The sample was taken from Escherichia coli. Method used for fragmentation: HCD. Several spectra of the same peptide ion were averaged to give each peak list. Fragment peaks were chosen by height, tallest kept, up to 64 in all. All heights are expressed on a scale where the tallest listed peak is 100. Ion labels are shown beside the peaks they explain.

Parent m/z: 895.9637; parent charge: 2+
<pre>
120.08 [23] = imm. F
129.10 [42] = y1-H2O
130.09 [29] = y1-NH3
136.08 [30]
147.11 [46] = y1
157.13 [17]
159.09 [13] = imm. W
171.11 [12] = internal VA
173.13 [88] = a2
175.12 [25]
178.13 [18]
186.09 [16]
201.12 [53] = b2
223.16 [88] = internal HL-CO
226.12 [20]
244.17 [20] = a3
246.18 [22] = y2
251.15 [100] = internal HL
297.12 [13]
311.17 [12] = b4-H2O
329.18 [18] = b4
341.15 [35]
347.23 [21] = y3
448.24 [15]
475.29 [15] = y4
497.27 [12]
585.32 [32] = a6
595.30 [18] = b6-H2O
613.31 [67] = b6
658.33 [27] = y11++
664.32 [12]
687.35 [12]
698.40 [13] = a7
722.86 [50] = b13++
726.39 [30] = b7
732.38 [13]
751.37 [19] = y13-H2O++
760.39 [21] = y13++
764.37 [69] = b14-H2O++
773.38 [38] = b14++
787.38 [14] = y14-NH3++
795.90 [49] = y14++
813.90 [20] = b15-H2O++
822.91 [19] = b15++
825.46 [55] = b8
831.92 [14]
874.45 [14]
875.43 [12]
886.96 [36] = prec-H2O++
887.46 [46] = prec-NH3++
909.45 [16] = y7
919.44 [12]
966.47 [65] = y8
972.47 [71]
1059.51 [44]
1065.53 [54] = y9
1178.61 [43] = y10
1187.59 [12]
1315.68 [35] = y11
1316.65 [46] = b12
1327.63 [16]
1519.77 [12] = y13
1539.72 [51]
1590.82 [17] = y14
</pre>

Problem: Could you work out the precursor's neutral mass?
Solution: The value is 1789.913 Da, the product of (m/z − 1.00728) and 2.

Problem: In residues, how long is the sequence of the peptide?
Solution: Length: 16 residues.

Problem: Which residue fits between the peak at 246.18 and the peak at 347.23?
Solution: Measured gap 101.05 versus residue mass 101.05: a match to threonine (T).

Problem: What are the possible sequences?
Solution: TVAGFHLVGPWEQTVK and a sodium ion in place of a proton (+21.982 Da), position not fixed by the fragments
Conf.: near certain

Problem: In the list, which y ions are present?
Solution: y1, y2, y3, y4, y7, y8, y9, y10, y11, y13 and y14.

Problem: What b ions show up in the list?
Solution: b2, b4, b6, b7, b8, b12, b13, b14 and b15.

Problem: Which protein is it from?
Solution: DNA gyrase inhibitor (sbmC, P33012), residues 12 to 27.